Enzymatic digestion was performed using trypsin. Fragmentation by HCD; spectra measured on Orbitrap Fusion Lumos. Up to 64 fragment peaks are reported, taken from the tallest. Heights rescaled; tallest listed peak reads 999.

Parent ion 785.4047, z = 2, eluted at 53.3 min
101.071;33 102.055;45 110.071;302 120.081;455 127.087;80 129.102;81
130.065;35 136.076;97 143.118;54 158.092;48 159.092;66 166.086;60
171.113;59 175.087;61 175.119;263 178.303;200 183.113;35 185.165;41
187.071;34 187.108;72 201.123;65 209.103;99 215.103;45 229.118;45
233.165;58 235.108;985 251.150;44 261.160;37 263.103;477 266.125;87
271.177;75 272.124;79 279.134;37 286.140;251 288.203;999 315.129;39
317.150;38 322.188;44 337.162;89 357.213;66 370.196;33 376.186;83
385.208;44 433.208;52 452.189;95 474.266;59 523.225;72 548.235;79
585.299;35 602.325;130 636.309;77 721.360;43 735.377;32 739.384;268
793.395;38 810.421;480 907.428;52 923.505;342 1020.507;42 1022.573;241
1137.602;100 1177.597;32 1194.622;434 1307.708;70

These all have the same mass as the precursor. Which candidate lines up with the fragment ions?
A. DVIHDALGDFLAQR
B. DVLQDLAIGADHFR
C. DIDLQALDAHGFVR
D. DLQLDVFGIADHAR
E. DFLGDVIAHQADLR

E: DFLGDVIAHQADLR.

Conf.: 0.99
What each peak is:
- 101.071: immonium Q
- 110.071: immonium H
- 120.081: immonium F
- 143.118: internal LG-CO
- 158.092: y1-NH3
- 171.113: internal LG
- 175.119: y1
- 187.071: internal AD
- 187.108: internal DV-CO
- 201.123: internal DL-CO
- 209.103: internal AH
- 215.103: internal DV
- 229.118: internal DL
- 233.165: internal FL-CO
- 235.108: a2
- 261.160: internal FL
- 263.103: b2
- 266.125: internal HQ
- 271.177: y2-NH3
- 272.124: internal GDV
- 286.140: internal LGD
- 288.203: y2
- 315.129: internal QAD
- 322.188: internal IAH
- 337.162: internal AHQ
- 376.186: b3
- 385.208: internal LGDV
- 433.208: b4
- 452.189: internal HQAD
- 474.266: y4
- 548.235: b5
- 585.299: y5-NH3
- 602.325: y5
- 739.384: y6
- 793.395: y7-NH3
- 810.421: y7
- 923.505: y8
- 1022.573: y9
- 1137.602: y10
- 1177.597: y11-NH3
- 1194.622: y11
- 1307.708: y12